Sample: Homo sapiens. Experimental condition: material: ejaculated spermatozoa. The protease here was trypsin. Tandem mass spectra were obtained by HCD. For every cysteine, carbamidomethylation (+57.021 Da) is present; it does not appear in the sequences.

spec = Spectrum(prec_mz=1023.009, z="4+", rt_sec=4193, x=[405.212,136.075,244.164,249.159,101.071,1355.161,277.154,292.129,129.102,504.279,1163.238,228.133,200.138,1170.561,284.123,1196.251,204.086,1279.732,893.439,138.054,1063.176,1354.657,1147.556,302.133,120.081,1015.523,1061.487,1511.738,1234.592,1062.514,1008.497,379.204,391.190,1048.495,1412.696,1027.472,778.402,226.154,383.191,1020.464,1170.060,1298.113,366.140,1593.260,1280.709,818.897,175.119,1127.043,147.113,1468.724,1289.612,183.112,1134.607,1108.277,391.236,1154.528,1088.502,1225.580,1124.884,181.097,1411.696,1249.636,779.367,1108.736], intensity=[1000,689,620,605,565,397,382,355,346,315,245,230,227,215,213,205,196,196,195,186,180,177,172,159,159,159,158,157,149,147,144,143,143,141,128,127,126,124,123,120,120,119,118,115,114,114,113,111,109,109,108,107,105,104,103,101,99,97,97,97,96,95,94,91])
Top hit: IYQVVDSVYSNILQQSGTNKEFYYDIKDTNTAFPK (confidence 90%)
Elemental formula: C186H278N44O60
Calculated mass: 4088.0055 Da
Intensity explained: 67%
Source protein: Fibrous sheath-interacting protein 2 (FSIP2, Q5CZC0)
Organism: Homo sapiens
Measured neutral mass: 4088.007 Da
Fragment ions:
101.071: imm(Q)
120.081: imm(F)
129.102: y1-H2O
136.075: imm(Y)
147.113: y1
200.138: int(QV-CO)
226.154: y2-H2O
228.133: int(QV)
244.164: y2
249.159: a2
277.154: b2
284.123: int(VDS-H2O)
292.129: int(YQ)
302.133: int(VDS)
391.236: y3
405.212: b3
504.279: b4
778.402: y7
893.439: y8
1062.514: y27+++
1134.607: y10
1170.060: y20++
1170.561: y20++ iso1
1225.580: y21-NH3++
1249.636: y11
1289.612: y22-NH3++
1298.113: y22++
1354.657: y23++
1355.161: y23++ iso1
1411.696: b24-H2O++
1412.696: y12
1511.738: y26++
1593.260: y27++